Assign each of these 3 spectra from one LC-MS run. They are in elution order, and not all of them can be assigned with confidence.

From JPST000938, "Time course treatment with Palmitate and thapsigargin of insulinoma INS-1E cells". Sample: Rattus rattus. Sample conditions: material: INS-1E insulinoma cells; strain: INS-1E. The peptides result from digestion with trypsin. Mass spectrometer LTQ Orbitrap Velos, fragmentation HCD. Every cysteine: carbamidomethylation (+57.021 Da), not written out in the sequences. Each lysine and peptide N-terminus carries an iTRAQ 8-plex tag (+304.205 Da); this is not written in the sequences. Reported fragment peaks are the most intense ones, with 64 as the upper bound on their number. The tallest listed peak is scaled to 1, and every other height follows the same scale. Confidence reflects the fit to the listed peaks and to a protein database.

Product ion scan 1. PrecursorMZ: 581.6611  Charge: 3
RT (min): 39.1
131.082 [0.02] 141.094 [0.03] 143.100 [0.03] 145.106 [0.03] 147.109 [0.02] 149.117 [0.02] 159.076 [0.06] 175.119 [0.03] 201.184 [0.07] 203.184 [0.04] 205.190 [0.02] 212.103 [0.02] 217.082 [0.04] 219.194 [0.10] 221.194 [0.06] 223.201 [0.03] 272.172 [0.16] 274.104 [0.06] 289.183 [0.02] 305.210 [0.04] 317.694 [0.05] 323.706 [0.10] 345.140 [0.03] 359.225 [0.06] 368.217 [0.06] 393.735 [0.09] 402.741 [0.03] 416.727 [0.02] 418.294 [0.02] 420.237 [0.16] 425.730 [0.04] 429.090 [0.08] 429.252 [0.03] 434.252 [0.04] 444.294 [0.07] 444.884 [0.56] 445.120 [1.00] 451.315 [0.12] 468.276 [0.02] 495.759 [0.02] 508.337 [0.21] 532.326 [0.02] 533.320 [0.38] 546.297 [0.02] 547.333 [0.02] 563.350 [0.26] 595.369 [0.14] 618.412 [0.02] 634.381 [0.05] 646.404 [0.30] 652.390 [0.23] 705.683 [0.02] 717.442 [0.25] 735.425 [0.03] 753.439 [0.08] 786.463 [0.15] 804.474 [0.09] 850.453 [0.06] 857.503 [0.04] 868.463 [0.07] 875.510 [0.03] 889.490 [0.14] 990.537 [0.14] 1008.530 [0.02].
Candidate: DILASADTGSGK, probability 0.99
Formula: C60[13C]14H127N19[15N]2O26; Backbone bonds with an ion: 11 of 11
Explained peaks:
m/z 131.08: internal AS-CO
m/z 159.08: internal AS
m/z 217.08: internal DT
m/z 274.10: internal SAD
m/z 289.18: y3-H2O(2+)
m/z 305.21: intact tag
m/z 317.69: y4-H2O(2+)
m/z 345.14: internal ASAD
m/z 368.22: y5-H2O(2+)
m/z 420.24: b1
m/z 425.73: y6-H2O(2+)
m/z 451.32: y1
m/z 508.34: y2
m/z 533.32: b2
m/z 595.37: y3
m/z 618.41: a3
m/z 634.38: y4-H2O
m/z 646.40: b3
m/z 652.39: y4
m/z 717.44: b4
m/z 735.43: y5-H2O
m/z 753.44: y5
m/z 786.46: b5-H2O
m/z 804.47: b5
m/z 850.45: y6-H2O
m/z 857.50: b6-H2O
m/z 868.46: y6
m/z 875.51: b6
m/z 990.54: b7
m/z 1008.53: y8-H2O

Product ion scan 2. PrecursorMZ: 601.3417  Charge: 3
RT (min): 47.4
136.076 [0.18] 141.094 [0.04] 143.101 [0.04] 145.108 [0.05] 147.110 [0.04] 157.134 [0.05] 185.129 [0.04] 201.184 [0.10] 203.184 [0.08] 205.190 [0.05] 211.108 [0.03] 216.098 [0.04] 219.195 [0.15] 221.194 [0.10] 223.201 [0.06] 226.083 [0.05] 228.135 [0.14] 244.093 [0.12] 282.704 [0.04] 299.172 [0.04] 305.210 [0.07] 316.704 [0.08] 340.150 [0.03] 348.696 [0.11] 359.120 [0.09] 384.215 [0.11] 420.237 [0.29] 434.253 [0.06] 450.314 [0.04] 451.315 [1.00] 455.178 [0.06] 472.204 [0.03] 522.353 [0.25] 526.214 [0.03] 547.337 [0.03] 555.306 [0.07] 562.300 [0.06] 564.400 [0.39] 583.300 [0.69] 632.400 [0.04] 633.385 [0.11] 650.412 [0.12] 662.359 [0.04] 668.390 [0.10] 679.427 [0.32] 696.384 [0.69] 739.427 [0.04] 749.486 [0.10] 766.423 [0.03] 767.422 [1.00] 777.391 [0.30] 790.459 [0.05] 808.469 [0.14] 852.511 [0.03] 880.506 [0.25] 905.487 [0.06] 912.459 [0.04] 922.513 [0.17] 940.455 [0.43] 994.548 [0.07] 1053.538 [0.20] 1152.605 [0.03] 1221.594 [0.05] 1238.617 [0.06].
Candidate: DYIALNEDLK, probability 0.80; else DYLALNEDLK, probability 0.15
Explained peaks (top candidate):
m/z 136.08: imm(Y)
m/z 157.13: internal IA-CO
m/z 185.13: internal IA
m/z 216.10: internal NE-CO
m/z 226.08: internal NE-H2O
m/z 228.14: internal LN
m/z 244.09: internal NE
m/z 282.70: y2(2+)
m/z 299.17: internal ALN
m/z 305.21: intact tag
m/z 359.12: internal NED
m/z 420.24: b1
m/z 451.32: y1
m/z 472.20: internal LNED
m/z 555.31: a2
m/z 564.40: y2
m/z 583.30: b2
m/z 668.39: a3
m/z 679.43: y3
m/z 696.38: b3
m/z 739.43: a4
m/z 767.42: b4
m/z 790.46: y4-H2O
m/z 808.47: y4
m/z 852.51: a5
m/z 880.51: b5
m/z 905.49: y5-NH3
m/z 922.51: y5
m/z 994.55: b6
m/z 1221.59: b8-NH3
m/z 1238.62: b8

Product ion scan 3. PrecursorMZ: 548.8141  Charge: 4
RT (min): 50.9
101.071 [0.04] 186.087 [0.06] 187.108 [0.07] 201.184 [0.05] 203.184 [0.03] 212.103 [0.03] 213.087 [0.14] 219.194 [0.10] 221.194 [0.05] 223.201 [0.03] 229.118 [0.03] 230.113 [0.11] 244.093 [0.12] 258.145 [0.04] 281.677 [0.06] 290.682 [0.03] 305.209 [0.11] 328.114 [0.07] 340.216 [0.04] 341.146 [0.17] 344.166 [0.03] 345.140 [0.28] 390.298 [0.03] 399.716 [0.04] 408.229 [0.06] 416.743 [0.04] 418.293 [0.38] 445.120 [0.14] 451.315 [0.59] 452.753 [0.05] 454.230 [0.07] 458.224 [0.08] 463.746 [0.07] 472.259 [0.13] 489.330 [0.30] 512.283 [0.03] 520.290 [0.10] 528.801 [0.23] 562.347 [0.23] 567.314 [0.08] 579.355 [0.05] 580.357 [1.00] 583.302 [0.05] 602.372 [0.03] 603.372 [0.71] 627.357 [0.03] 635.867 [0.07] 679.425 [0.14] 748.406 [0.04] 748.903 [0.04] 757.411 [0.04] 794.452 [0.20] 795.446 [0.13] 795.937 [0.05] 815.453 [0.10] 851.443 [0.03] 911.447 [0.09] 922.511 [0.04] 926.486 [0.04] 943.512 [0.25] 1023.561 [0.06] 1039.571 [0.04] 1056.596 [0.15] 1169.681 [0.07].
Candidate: IANPDQLLTQDVEK, probability 0.99
Formula: C82[13C]14H162N24[15N]2O31; Backbone bonds with an ion: 12 of 13
Explained peaks:
m/z 101.07: imm(Q)
m/z 186.09: internal AN
m/z 212.10: internal NP
m/z 213.09: internal PD
m/z 229.12: internal VE
m/z 230.11: internal TQ
m/z 244.09: internal DQ
m/z 281.68: y2-H2O(2+)
m/z 290.68: y2(2+)
m/z 305.21: intact tag
m/z 340.22: y3(2+)
m/z 341.15: internal PDQ
m/z 345.14: internal TQD
m/z 390.30: a1
m/z 418.29: b1
m/z 451.32: y1
m/z 452.75: y5-H2O(2+)
m/z 454.23: internal PDQL
m/z 458.22: internal LTQD
m/z 489.33: b2
m/z 512.28: y6(2+)
m/z 562.35: y2-H2O
m/z 567.31: internal PDQLL
m/z 580.36: y2
m/z 603.37: b3
m/z 679.43: y3
m/z 794.45: y4
m/z 795.45: y4 iso1
m/z 815.45: b5
m/z 922.51: y5
m/z 926.49: b6-NH3
m/z 943.51: b6
m/z 1023.56: y6
m/z 1039.57: b7-NH3
m/z 1056.60: b7
m/z 1169.68: b8